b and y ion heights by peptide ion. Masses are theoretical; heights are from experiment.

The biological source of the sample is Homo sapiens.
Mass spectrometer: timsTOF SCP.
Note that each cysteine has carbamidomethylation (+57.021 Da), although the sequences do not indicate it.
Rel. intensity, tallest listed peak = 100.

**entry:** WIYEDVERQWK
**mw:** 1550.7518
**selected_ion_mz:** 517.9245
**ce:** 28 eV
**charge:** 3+
mz             abundance (%)  label
300.171        53             b2
333.192        38             y2
373.701        72             y5^2
423.235        46             y6^2
480.749        60             y7^2
545.270        70             y8^2
546.261        47             b8^2
592.277        24             b4
617.352        43             y4
626.801        100            y9^2
683.344        51             y10^2
703.330        43             b10^2
746.394        44             y5
845.463        36             y6
960.490        46             y7
1089.532       41             y8
1091.516       8              b8

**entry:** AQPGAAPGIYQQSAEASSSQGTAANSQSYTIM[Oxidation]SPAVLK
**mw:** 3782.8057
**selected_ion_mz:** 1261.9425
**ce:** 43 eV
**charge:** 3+
mz             abundance (%)  label
425.214        51             b5
496.251        100            b6
614.387        30             y6
1054.532       30             b11
1122.544       46             y22^2
1225.650       15             y11
1644.788       7              y32^2

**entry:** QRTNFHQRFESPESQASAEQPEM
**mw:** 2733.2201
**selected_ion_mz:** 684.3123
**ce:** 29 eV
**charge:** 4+
mz             abundance (%)  label
376.154        100            y3
504.212        38             y4
534.776        55             b8^2
633.255        26             y5
672.831        40             b10^2
704.292        33             y6
716.347        52             b11^2
829.395        45             b13^2
872.911        53             b14^2
936.940        44             b15^2
972.459        53             b16^2
1015.975       50             b17^2
1116.015       32             b19^2
1180.044       26             b20^2
1303.547       4              y12

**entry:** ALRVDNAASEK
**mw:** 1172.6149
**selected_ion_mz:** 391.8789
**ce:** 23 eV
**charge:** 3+
mz             abundance (%)  label
341.230        36             b3
363.187        44             y3
370.706        91             b7^2
417.204        52             y8^2
434.225        100            y4
495.254        72             y9^2
505.262        14             y5
514.262        53             b10^2
551.796        94             y10^2
555.325        60             b5
619.305        73             y6
669.368        76             b6
740.405        58             b7

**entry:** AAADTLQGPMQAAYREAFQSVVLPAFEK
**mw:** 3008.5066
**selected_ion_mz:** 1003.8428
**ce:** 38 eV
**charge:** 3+
mz             abundance (%)  label
543.277        81             b6
591.314        100            y5
671.336        49             b7
704.398        55             y6
803.466        73             y7
873.417        65             b17^2
902.535        18             y8
927.991        72             y16^2
956.451        66             b10
1027.539       44             y18^2
1117.625       41             y10
1170.096       41             y21^2
1234.126       94             y22^2
1290.668       73             y23^2

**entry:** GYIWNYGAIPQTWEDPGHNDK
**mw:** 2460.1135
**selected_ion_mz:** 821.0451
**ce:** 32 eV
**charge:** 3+
mz             abundance (%)  label
334.176        26             b3
513.242        45             y4
520.255        42             b4
634.298        31             b5
667.316        81             y6
712.315        40             y12^2
768.857        51             y13^2
782.343        36             y7
797.362        29             b6
804.376        26             y14^2
832.887        100            y15^2
854.383        19             b7
911.385        34             y8
914.418        36             y16^2
925.420        27             b8
971.440        21             y17^2
1038.504       18             b9
1064.480       58             y18^2

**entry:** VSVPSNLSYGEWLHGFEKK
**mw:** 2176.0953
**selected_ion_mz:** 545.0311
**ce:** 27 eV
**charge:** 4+
mz             abundance (%)  label
373.203        86             y6^2
429.745        100            y7^2
551.319        57             y4
584.304        43             b6
587.306        52             y9^2
608.340        36             y5
615.817        55             y10^2
697.349        64             y11^2
697.388        43             b7
740.865        79             y12^2
745.399        76             y6
946.471        36             y16^2

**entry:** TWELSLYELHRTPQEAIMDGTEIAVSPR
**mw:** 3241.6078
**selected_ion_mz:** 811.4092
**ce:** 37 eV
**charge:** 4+
mz             abundance (%)  label
272.172        49             y2
288.134        11             b2
359.204        43             y3
417.177        77             b3
436.745        53             y8^2
458.272        100            y4
529.309        44             y5
642.393        69             y6
771.436        50             y7
813.917        62             b13^2
893.440        28             b7
942.468        43             b15^2
977.987        7              b16^2
1034.529       46             b17^2
1044.532       34             y10
1175.573       28             y11
1236.597       43             b21^2
1272.626       34             b10

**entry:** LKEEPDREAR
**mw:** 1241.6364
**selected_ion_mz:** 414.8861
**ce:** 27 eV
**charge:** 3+
mz             abundance (%)  label
242.186        5              b2
246.156        5              y2
266.154        12             y4^2
323.667        9              y5^2
371.229        10             b3
372.193        38             y6^2
375.199        4              y3
436.715        41             y7^2
500.271        2              b4
501.236        100            y8^2
531.300        10             y4
565.283        57             y9^2
743.379        8              y6
872.422        2              y7
1001.465       5              y8